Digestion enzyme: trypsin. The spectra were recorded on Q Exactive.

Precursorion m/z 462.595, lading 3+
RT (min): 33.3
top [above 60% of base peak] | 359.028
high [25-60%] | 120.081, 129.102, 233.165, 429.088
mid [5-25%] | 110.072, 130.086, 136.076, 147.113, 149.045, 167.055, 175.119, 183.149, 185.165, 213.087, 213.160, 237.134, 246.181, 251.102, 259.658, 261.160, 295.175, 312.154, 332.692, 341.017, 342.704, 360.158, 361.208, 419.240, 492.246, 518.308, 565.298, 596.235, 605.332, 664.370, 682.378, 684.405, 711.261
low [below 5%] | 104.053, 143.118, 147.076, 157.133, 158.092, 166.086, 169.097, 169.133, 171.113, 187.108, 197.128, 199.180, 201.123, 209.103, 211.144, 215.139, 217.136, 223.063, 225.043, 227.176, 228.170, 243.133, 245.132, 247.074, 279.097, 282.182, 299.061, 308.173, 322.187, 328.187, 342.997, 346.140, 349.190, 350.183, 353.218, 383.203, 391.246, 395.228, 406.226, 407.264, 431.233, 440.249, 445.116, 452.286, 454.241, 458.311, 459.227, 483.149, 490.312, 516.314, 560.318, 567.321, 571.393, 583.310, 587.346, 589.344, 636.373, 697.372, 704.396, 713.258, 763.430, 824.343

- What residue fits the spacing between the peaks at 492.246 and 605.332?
  The step is 113.086; leucine or isoleucine (L/I) has residue mass 113.084 and matches it.

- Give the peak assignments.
    147.11 y(1) +K
  246.18 y(2) +V
  361.21 y(3) +D
  492.25 y(4) +M
  605.33 y(5) +L
  704.40 y(6) +V
  243.13 b(2) +EL
  583.31 b(5) +KPD
  682.38 b(6) +V
  129.10 y(1)-H2O
  130.09 y(1)-NH3
  228.17 y(2)-H2O
  353.22 b(3)-H2O
  565.30 b(5)-H2O
  664.37 b(6)-H2O
  763.43 b(7)-H2O
  215.14 a(2)
  104.05 Imm-M

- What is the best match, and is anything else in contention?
  ELKPDVVLMDVK
P(correct): 99%

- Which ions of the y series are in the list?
  y1, y2, y3, y4, y5 and y6.

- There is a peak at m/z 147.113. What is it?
  Ion: y(1). m/z: 147.113. Corresponds to the last residue (K), charge 1+.

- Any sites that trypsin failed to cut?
  No.

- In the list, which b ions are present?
  b2, b5 and b6.